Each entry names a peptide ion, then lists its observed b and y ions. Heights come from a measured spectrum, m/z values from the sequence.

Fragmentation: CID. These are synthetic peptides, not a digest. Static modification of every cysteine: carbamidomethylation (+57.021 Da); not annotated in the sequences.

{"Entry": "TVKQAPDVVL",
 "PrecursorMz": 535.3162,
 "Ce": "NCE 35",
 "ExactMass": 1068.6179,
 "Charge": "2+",
 "mz": [201.123, 231.170, 329.218, 370.701, 420.235, 457.277, 469.769, 484.792, 528.314, 542.318, 613.356, 625.367, 740.394, 741.414, 839.462, 869.509, 938.531],
 "intensity": [40, 100, 40, 10, 310, 50, 999, 40, 130, 70, 20, 40, 30, 30, 430, 160, 60],
 "annotation": ["b2", "y2", "b3", "b7^2+", "b8^2+", "b4", "b9^2+", "y9^2+", "b5", "y5", "y6", "b6", "b7", "y7", "b8", "y8", "b9"]}

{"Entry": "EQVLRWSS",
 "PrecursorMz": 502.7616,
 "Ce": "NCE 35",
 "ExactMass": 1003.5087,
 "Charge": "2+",
 "mz": [193.082, 258.108, 357.177, 374.211, 379.161, 406.724, 438.240, 450.240, 470.261, 535.262, 626.362, 648.346, 747.415, 812.441, 875.473, 899.473],
 "intensity": [130, 120, 60, 110, 220, 20, 30, 290, 310, 999, 90, 500, 310, 40, 10, 10],
 "annotation": ["y2", "b2", "b3", "y6^2+", "y3", "b6^2+", "y7^2+", "b7^2+", "b4", "y4", "b5", "y5", "y6", "b6", "y7", "b7"]}

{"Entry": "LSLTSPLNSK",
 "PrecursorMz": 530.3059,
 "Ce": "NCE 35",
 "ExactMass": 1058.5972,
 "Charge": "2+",
 "mz": [201.123, 234.145, 314.207, 348.188, 373.706, 415.255, 430.248, 461.272, 473.764, 502.287, 558.325, 645.357, 712.424, 746.404, 826.467, 859.488, 913.499, 946.520],
 "intensity": [190, 50, 100, 50, 20, 280, 529, 30, 90, 280, 579, 829, 30, 999, 40, 679, 30, 160],
 "annotation": ["b2", "y2", "b3", "y3", "y7^2+", "b4", "y8^2+", "y4", "y9^2+", "b5", "y5", "y6", "b7", "y7", "b8", "y8", "b9", "y9"]}

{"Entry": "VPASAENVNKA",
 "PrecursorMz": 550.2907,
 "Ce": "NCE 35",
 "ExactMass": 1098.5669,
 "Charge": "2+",
 "mz": [197.128, 218.150, 268.166, 332.193, 337.677, 355.198, 426.235, 431.261, 452.230, 500.757, 505.767, 545.304, 555.277, 669.320, 674.347, 745.384, 768.389, 832.416, 882.432, 903.453],
 "intensity": [160, 40, 130, 90, 10, 60, 70, 40, 10, 50, 210, 10, 40, 70, 160, 150, 220, 280, 200, 999],
 "annotation": ["b2", "y2", "b3", "y3", "y6^2+", "b4", "b5", "y4", "y9^2+", "y10^2+", "b10^2+", "y5", "b6", "b7", "y6", "y7", "b8", "y8", "b9", "y9"]}

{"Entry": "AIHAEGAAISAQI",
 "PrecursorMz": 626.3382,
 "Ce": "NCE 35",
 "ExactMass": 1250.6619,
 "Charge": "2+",
 "mz": [260.160, 322.187, 331.198, 393.224, 417.727, 418.230, 461.243, 496.762, 522.267, 531.314, 534.278, 560.791, 579.289, 590.820, 602.351, 650.326, 673.388, 721.363, 730.409, 834.447, 859.452, 921.479, 930.489, 992.516, 1120.575],
 "intensity": [180, 10, 60, 10, 30, 240, 170, 230, 50, 130, 40, 909, 40, 50, 120, 120, 10, 260, 30, 999, 20, 250, 20, 200, 60],
 "annotation": ["y2", "b3", "y3", "b4", "b9^2+", "y4", "b10^2+", "b11^2+", "b5", "y5", "y11^2+", "b12^2+", "b6", "y12^2+", "y6", "b7", "y7", "b8", "y8", "b9", "y9", "b10", "y10", "b11", "b12"]}

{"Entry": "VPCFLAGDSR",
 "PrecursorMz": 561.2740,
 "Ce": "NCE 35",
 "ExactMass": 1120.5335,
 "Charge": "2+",
 "mz": [175.119, 197.128, 262.151, 357.159, 377.178, 434.199, 463.213, 504.228, 505.237, 511.740, 617.312, 618.321, 688.349, 745.370, 765.389, 860.397, 925.420, 1022.472],
 "intensity": [10, 20, 519, 80, 20, 110, 90, 70, 210, 999, 70, 190, 70, 10, 180, 450, 180, 20],
 "annotation": ["y1", "b2", "y2", "b3", "y3", "y4", "y8^2+", "b4", "y5", "y9^2+", "b5", "y6", "b6", "b7", "y7", "b8", "y8", "y9"]}

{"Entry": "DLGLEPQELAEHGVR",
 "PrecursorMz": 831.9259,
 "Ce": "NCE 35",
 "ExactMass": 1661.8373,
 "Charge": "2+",
 "mz": [286.140, 331.209, 399.224, 468.268, 528.266, 568.296, 597.310, 625.319, 632.818, 668.347, 689.360, 717.870, 753.378, 774.412, 781.432, 882.420, 910.474, 995.504, 1038.533, 1066.542, 1135.585, 1195.584, 1264.628, 1332.643, 1488.733],
 "intensity": [70, 40, 40, 110, 80, 370, 80, 10, 80, 150, 50, 240, 10, 380, 110, 30, 80, 40, 30, 30, 999, 20, 130, 40, 30],
 "annotation": ["b3", "y3", "b4", "y4", "b5", "y10^2+", "y5", "b6", "y11^2+", "y6", "y12^2+", "y13^2+", "b7", "y14^2+", "y7", "b8", "y8", "b9", "y9", "b10", "y10", "b11", "y11", "b12", "b14"]}